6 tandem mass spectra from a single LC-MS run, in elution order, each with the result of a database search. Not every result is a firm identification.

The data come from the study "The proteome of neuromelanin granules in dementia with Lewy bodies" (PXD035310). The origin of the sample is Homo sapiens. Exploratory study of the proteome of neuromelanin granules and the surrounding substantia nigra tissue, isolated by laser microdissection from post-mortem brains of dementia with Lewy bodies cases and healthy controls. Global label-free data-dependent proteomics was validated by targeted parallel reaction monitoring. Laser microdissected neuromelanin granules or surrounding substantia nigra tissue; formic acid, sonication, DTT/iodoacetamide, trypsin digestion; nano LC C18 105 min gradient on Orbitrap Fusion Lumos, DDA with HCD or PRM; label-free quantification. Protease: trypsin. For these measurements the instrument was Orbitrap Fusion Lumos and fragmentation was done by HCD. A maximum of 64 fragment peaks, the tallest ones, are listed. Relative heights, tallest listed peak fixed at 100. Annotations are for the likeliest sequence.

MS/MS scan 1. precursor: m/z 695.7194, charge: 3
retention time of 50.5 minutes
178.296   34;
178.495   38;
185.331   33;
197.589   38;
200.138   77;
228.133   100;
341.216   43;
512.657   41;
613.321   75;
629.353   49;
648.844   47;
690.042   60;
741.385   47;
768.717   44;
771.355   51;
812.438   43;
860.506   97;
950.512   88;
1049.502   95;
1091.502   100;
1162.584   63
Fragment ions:
| m/z | ion |
|---|---|
| 860.506 | y8 |
| 950.512 | y18++ |
| 613.321 | b11++ |
| 648.844 | b12++ |
| 812.438 | b15++ |
| 690.042 | parent-NH3+++ |
Best candidate: [+57.0215]-KAESPVKEEAVAEVVTITK
Probability correct: 0.20
Runners-up: K[+57.0215]AESPVKEEAVAEVVTITK (0.15)
Positional isomers that this scan does not fully resolve.

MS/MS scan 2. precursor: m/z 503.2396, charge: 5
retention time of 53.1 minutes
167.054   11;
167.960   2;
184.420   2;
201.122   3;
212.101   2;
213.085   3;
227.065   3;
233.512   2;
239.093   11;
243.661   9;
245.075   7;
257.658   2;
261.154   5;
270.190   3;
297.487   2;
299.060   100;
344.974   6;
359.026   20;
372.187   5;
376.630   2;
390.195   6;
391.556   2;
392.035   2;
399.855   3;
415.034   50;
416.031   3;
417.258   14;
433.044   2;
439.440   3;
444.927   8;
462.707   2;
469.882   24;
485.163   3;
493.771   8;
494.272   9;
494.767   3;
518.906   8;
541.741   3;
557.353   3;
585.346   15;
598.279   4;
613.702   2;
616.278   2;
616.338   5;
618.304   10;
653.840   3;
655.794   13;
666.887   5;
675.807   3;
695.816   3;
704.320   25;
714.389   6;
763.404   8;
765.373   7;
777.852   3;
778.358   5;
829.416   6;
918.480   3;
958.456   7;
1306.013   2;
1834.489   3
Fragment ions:
| m/z | ion |
|---|---|
| 616.278 | y5 |
| 462.707 | y7++ |
| 541.741 | y9++ |
| 598.279 | y10++ |
| 655.794 | y11++ |
| 704.320 | y12++ |
| 469.882 | y12+++ |
| 777.852 | y13++ |
| 518.906 | y13+++ |
| 270.190 | b2 |
| 417.258 | b3 |
| 257.658 | b4++ |
| 585.346 | b5 |
| 714.389 | b6 |
| 829.416 | b7 |
| 958.456 | b8 |
| 201.122 | y2-NH3 |
| 557.353 | a5 |
| 778.358 | y13++ isotope |
Best candidate: LRFPAEDEFPDLSAH[+57.0215]NNHM[+15.9949]AK
Probability correct: 0.60
Runners-up: LRFPAEDEFPDLSAHNNH[+57.0215]M[+15.9949]AK (0.10)
Positional isomers that this scan does not fully resolve.

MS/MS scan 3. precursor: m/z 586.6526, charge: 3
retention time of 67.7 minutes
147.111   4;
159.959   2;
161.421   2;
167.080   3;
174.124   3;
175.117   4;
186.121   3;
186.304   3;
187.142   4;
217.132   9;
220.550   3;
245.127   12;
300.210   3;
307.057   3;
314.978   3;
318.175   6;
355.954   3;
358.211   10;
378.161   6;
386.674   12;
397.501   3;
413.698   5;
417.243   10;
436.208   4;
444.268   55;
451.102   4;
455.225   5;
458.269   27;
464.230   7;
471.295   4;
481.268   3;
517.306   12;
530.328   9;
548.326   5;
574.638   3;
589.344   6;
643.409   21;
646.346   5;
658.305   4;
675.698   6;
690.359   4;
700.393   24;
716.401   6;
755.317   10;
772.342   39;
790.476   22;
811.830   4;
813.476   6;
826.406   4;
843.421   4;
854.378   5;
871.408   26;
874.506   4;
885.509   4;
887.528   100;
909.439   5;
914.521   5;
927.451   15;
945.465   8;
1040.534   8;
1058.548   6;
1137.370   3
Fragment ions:
| m/z | ion |
|---|---|
| 147.111 | y1 |
| 318.175 | y3 |
| 417.243 | y4 |
| 530.328 | y5 |
| 643.409 | y6 |
| 790.476 | y7 |
| 887.528 | y8 |
| 444.268 | y8++ |
| 658.305 | b5 |
| 772.342 | b6 |
| 386.674 | b6++ |
| 871.408 | b7 |
| 436.208 | b7++ |
| 755.317 | b6-NH3 |
| 378.161 | b6-NH3++ |
| 854.378 | b7-NH3 |
| 217.132 | internal PF-CO |
| 245.127 | internal PF |
| 358.211 | internal PFL |
| 471.295 | internal PFLL |
Best candidate: [+57.0215]-VKEDENVPFLLVGNK
Probability correct: 0.55
Runners-up: VK[+57.0215]EDENVPFLLVGNK (0.05); VKED[+57.0215]ENVPFLLVGNK (0.05)
Positional isomers that this scan does not fully resolve.

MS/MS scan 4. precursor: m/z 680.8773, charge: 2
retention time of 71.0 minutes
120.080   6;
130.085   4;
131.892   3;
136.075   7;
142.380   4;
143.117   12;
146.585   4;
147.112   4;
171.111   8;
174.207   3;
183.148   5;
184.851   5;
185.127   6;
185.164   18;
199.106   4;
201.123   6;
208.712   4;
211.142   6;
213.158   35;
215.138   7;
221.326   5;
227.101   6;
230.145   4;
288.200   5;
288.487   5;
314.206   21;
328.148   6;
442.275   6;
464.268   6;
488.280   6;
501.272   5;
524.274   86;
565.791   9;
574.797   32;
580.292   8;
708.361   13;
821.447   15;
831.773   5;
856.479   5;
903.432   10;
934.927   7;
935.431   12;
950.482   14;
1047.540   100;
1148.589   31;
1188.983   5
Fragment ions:
| m/z | ion |
|---|---|
| 288.200 | y2 |
| 708.361 | y5 |
| 821.447 | y6 |
| 950.482 | y7 |
| 1047.540 | y8 |
| 524.274 | y8++ |
| 1148.589 | y9 |
| 574.797 | y9++ |
| 213.158 | b2 |
| 314.206 | b3 |
| 565.791 | y9-H2O++ |
| 185.164 | a2 |
| 171.111 | internal TP-CO |
| 199.106 | internal TP |
| 215.138 | internal LT |
| 227.101 | internal PE |
| 328.148 | internal TPE |
| 136.075 | Y immonium |
Best candidate: VLTPELYAE[+57.0215]LR
Probability correct: 0.45

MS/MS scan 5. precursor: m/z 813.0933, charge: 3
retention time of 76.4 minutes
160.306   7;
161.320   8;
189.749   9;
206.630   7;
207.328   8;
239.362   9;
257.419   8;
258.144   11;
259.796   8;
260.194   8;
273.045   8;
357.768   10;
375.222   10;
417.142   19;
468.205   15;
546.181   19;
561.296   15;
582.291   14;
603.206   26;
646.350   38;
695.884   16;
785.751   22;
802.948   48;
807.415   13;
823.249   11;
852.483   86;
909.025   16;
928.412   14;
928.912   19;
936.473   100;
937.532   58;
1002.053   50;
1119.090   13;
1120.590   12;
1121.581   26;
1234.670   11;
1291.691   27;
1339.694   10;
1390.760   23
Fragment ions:
| m/z | ion |
|---|---|
| 936.473 | y8 |
| 1121.581 | y9 |
| 561.296 | y9++ |
| 1234.670 | y10 |
| 1291.691 | y11 |
| 646.350 | y11++ |
| 1390.760 | y12 |
| 695.884 | y12++ |
| 802.948 | y14++ |
| 852.483 | y15++ |
| 909.025 | y16++ |
| 937.532 | y17++ |
| 1002.053 | y18++ |
| 1119.090 | y20++ |
| 417.142 | b4-H2O |
| 546.181 | b5-H2O |
| 603.206 | b6-H2O |
| 807.415 | parent-NH3+++ |
Best candidate: EASM[+15.9949]EGIVTIVGLK[+57.0215]PETTYAVR
Probability correct: 0.90
Precursor mass error: +0.4 ppm

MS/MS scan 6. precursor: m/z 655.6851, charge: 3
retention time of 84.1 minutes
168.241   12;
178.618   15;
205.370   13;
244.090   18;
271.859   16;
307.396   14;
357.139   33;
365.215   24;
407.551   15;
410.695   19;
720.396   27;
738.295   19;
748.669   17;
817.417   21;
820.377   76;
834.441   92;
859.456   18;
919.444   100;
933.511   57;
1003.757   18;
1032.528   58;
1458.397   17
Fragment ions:
| m/z | ion |
|---|---|
| 365.215 | y3 |
| 720.396 | y7 |
| 834.441 | y8 |
| 933.511 | y9 |
| 820.377 | b7 |
| 410.695 | b7++ |
| 919.444 | b8 |
| 1032.528 | b9 |
| 817.417 | y8-NH3 |
Best candidate: [+57.0215]-KEYGGLDVLVNNAGIAFK
Probability correct: 0.20
Runners-up: K[+57.0215]EYGGLDVLVNNAGIAFK (0.05)
Positional isomers that this scan does not fully resolve.